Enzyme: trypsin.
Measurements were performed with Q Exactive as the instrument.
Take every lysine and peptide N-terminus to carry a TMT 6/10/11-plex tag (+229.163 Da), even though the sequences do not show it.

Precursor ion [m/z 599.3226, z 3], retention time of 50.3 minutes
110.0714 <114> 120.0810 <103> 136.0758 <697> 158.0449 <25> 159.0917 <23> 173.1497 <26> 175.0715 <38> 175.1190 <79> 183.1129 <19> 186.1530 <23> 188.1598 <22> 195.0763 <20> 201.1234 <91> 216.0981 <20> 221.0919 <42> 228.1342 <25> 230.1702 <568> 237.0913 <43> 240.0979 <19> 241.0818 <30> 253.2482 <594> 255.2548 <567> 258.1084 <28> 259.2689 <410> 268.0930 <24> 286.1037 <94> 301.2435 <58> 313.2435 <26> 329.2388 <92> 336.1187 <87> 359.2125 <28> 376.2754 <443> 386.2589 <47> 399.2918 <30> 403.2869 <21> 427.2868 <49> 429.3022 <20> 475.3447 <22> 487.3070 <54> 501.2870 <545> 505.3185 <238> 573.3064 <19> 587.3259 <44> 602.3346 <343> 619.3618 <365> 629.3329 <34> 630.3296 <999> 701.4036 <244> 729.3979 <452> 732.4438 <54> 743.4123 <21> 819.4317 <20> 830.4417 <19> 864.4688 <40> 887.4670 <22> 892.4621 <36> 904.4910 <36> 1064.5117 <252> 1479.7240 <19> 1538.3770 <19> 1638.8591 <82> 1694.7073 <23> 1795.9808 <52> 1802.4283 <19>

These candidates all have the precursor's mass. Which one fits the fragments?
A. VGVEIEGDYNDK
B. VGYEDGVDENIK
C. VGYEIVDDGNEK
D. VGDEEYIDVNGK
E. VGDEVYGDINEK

E. Per candidate, the matched b and y ions number 3 for A, 5 for B, 5 for C, 5 for D and 12 for E.

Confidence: near certain
Peak identities: 136.08 Imm-Y | 221.09 internal YG | 228.13 internal IN | 230.17 intact tag | 301.24 a1 | 329.24 b1 | 336.12 internal YGD | 376.28 y1 | 386.26 b2 | 487.31 y2-H2O | 501.29 b3 | 505.32 y2 | 602.33 y3-NH3 | 619.36 y3 | 630.33 b4 | 701.40 a5 | 729.40 b5 | 732.44 y4 | 830.44 y5-NH3 | 864.47 a6 | 887.47 y6-NH3 | 892.46 b6 | 904.49 y6 | 1064.51 b8